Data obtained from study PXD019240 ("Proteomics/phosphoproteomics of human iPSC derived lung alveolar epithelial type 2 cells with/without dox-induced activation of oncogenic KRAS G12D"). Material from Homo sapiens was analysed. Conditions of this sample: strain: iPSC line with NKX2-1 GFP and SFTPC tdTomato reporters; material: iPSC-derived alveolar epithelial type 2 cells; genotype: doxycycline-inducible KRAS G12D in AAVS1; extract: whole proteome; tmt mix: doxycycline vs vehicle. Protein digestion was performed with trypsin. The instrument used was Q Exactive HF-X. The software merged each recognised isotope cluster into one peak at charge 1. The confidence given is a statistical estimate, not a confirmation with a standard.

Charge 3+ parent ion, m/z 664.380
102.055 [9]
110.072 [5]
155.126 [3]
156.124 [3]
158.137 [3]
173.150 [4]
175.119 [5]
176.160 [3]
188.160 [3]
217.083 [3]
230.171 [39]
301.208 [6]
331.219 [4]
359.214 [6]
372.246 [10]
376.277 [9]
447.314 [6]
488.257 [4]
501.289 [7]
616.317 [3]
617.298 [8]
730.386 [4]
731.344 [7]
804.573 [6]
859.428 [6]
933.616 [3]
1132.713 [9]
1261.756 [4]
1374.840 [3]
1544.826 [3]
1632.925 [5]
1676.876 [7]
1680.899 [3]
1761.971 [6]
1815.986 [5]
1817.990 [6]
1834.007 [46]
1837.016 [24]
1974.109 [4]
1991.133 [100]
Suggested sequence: [+229.1629]-EEEIEAQEK[+229.1629]AK[+229.1629]
Match probability: 99%
Mods: a TMT 6/10/11-plex tag on the N-terminus, a TMT 6/10/11-plex tag on K9 and a TMT 6/10/11-plex tag on K11
Intensity explained: 58%
Cleavages seen: 9 of 10
Protein match: DnaJ homolog subfamily C member 8 (DNAJC8, O75937)
Residues: 193-203
Protein's organism: Homo sapiens
Order not fixed by the main ion series: A6-Q7
Labelled peaks:
y1: 376.28
y2: 447.31
y3: 804.57
y4: 933.62
y6: 1132.71
y7: 1261.76
y8: 1374.84
y10: 1632.93
b1: 359.21
b2: 488.26
b3: 617.30
b4: 730.39
b5: 859.43
b9: 1544.83
a1: 331.22
parent: 1991.13
immonium E: 102.06
tag ion: 230.17